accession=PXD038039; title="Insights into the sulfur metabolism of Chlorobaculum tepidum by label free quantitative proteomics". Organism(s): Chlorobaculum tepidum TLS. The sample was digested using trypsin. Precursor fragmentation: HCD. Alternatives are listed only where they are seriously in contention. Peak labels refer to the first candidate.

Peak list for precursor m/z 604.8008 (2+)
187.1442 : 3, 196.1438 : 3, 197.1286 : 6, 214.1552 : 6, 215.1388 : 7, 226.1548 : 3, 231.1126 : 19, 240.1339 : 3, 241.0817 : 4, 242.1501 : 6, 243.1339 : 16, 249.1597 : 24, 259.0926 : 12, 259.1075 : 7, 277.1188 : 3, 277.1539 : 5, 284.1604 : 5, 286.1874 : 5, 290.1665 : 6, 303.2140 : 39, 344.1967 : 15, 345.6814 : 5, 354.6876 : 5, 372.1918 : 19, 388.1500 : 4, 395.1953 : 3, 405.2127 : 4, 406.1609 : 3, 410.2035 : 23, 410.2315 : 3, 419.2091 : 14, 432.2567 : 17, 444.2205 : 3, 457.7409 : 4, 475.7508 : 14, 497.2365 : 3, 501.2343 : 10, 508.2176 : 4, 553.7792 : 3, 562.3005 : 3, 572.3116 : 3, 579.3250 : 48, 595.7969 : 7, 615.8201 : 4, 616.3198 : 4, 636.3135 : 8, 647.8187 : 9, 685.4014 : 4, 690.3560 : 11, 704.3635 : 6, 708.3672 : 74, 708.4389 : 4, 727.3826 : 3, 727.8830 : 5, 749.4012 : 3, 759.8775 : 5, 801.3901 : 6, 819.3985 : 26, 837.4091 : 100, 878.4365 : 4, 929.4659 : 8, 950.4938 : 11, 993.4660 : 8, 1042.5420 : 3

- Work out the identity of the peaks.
  303.2140 (y2) | 432.2567 (y3) | 579.3250 (y4) | 290.1665 (y4(2+)) | 708.3672 (y5) | 354.6876 (y5(2+)) | 837.4091 (y6) | 419.2091 (y6(2+)) | 950.4938 (y7) | 475.7508 (y7(2+)) | 259.1075 (b2) | 372.1918 (b3) | 501.2343 (b4) | 286.1874 (y2-NH3) | 562.3005 (y4-NH3) | 690.3560 (y5-H2O) | 345.6814 (y5-H2O(2+)) | 819.3985 (y6-H2O) | 410.2035 (y6-H2O(2+)) | 231.1126 (a2) | 344.1967 (a3) | 595.7969 (precursor-H2O(2+)) | 215.1388 (internal IE-CO) | 241.0817 (internal EE-H2O) | 243.1339 (internal IE) | 259.0926 (internal EE) | 277.1188 (internal EF) | 388.1500 (internal EEF-H2O) | 406.1609 (internal EEF)

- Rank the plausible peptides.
    (-17.03)-QFIEEFEKR (0.99)
Probably mixed in: YLQLSTIDELKDM(+15.99)AR/3 at m/z 604.65, with 277.1539 (b2) | 405.2127 (b3) | 508.2176 (y4) | 636.3135 (y5) | 749.4012 (y6) | 878.4365 (y7) | 993.4660 (y8)